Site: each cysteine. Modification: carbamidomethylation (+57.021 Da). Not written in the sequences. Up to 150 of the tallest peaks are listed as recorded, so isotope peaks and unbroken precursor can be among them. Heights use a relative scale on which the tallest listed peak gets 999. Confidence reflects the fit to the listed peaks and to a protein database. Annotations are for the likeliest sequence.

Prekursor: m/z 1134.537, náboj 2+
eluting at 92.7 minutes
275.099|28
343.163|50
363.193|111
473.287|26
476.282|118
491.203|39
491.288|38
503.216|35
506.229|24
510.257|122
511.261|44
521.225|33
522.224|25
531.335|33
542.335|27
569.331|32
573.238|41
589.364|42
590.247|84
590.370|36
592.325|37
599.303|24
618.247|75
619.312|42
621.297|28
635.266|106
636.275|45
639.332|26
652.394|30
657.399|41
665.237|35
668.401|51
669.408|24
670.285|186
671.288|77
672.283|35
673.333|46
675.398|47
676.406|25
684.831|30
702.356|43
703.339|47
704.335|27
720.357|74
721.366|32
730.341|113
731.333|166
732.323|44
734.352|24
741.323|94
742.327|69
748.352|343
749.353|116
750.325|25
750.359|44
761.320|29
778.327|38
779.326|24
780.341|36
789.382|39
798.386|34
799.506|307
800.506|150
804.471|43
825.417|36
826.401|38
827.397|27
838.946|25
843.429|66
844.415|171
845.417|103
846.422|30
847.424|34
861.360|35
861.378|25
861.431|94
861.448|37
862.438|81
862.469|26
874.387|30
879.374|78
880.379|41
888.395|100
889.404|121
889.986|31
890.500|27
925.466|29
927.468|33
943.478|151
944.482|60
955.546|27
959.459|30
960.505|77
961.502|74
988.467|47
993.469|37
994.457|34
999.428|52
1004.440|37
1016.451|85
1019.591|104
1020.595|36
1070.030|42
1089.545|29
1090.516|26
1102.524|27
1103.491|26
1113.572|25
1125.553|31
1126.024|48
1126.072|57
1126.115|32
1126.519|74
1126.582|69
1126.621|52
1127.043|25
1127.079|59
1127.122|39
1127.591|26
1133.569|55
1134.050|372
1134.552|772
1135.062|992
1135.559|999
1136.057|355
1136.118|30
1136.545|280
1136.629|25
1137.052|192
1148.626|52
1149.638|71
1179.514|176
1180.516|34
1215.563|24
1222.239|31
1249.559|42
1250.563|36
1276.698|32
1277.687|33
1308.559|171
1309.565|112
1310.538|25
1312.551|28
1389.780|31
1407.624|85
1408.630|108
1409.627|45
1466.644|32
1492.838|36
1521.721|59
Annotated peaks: 748.352 -> b(6); 670.285 -> y(5); 1179.514 -> y(9); 844.415 -> b(7)-NH3; 1308.559 -> y(10); 731.333 -> b(6)-NH3; 943.478 -> b(8)-NH3; 510.257 -> y(4); 749.353 -> b(6) 13C; 730.341 -> b(6)-H2O; 1309.565 -> y(10) 13C; 363.193 -> y(3); 1408.630 -> y(11) 13C; 635.266 -> b(5); 845.417 -> b(7)-NH3 13C; 888.395 -> y(7); 741.323 -> y(6); 861.431 -> b(7); 1407.624 -> y(11); 1016.451 -> y(8); 862.438 -> b(7) 13C; 671.288 -> y(5) 13C; 960.505 -> b(8); 618.247 -> b(5)-NH3; 1126.519 -> precursor-NH3++ 13C; 961.502 -> b(8) 13C; 720.357 -> a(6); 742.327 -> y(6) 13C; 843.429 -> b(7)-H2O; 944.482 -> b(8)-NH3 13C; 999.428 -> y(8)-NH3; 343.163 -> LDN internal; 1126.024 -> precursor-NH3++; 988.467 -> y(16)++; 1409.627 -> y(11) 13C2; 636.275 -> b(5) 13C; 511.261 -> y(4) 13C; 750.359 -> b(6) 13C2; 503.216 -> b(4)-H2O; 1180.516 -> y(9) 13C; 521.225 -> b(4); 721.366 -> a(6) 13C; 846.422 -> b(7)-NH3 13C2; 1089.545 -> b(9); 275.099 -> b(2)-H2O; 506.229 -> YLDN internal
Suggested sequence: EYLDNLLVEYQFACFSEK, 99%
Theoretical neutral mass: 2267.0456 Da | Intensity explained: 33% | Cleavages seen: 13 of 17 | Neutral mass: 2267.059 Da | Residues whose order the peaks leave open: E1-Y2, L3-D4, S16-K18

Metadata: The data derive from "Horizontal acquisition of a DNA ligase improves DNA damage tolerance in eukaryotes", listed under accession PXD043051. Taxonomy: Adineta vaga. Sample conditions: material: whole animal soluble protein extract. The proteins underwent trypsin digestion. Acquisition instrument: timsTOF Pro.